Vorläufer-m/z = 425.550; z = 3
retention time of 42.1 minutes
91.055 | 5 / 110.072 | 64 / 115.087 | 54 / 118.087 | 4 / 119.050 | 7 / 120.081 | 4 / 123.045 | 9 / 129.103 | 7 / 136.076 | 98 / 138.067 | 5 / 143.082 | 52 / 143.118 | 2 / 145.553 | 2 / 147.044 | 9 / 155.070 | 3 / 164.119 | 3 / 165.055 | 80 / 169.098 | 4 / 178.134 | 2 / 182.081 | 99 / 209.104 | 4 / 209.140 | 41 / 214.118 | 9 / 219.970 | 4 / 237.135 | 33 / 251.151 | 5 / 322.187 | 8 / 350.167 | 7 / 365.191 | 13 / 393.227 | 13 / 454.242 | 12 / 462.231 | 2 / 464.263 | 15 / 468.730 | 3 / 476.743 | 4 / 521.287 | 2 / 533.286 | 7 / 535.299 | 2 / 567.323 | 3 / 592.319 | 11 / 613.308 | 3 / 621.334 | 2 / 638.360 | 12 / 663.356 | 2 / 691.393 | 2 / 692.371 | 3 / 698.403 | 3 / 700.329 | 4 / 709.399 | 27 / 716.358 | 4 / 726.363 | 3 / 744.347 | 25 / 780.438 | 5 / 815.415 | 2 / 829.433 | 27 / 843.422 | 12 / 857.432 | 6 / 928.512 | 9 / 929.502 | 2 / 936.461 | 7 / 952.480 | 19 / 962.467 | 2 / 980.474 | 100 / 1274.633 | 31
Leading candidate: HVMPRGSGTGIY 0.99
PTMs: none | Monoisotopic mass: 1273.6237 Da | Cleavages seen: 6 of 11 | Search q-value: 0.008 | Protein match: 5'-3' exoribonuclease 2 (XRN2, Q9H0D6) | Position in protein: 820-831 | Organism: Homo sapiens
Interpreted peaks:
  110.072 immonium H
  136.076 immonium Y
  182.081 y1
  209.140 a2
  237.135 b2
  350.167 b3-18
  454.242 y9(2+)
  462.231 b9(2+)
  621.334 b5
  952.480 a10
  962.467 b10-18
  980.474 b10
  1274.633 precursor

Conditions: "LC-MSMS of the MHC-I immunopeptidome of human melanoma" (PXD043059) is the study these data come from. Taxonomy: Homo sapiens. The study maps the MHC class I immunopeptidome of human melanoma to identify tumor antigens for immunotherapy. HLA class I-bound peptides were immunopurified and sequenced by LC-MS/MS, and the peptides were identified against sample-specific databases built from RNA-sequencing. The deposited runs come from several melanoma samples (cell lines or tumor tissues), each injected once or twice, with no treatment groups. Sample conditions: extract: MHC class I immunoprecipitated peptides. Digestion protocol: none (no protease). Mass spectrometer: orbitrap.